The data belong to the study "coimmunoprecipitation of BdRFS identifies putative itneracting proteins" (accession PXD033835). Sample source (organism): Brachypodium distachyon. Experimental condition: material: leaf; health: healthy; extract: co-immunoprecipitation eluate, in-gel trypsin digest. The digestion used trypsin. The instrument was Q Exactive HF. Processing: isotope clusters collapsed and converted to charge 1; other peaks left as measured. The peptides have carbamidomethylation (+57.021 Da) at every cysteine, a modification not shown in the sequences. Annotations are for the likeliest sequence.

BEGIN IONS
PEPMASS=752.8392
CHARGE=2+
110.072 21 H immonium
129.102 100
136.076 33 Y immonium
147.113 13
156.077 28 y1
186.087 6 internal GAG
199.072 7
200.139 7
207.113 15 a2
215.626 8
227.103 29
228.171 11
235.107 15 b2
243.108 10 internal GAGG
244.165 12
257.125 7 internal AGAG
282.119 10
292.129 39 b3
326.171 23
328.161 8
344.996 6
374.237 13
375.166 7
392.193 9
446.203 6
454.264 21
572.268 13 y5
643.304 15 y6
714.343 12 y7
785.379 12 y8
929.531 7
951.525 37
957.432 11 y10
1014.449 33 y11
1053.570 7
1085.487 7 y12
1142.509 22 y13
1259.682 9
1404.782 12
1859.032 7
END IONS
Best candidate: YAGAGAGGDAAASESLH
Confidence: 99%
Other contenders: none close
PTMs: none; Molecular formula: C62H93N19O25; Theoretical neutral mass: 1503.6590 Da; Precursor mass error: +3.2 ppm; Matched intensity: 45%; Bond coverage: 11 of 16; From protein: Fructose-bisphosphate aldolase (LOC100832935, I1GXE4); Measured neutral mass: 1503.664 Da; Peptide ends: one end was not made by the enzyme; Order not shown by the fragments: Y1-A2, G8-D9, S13-L16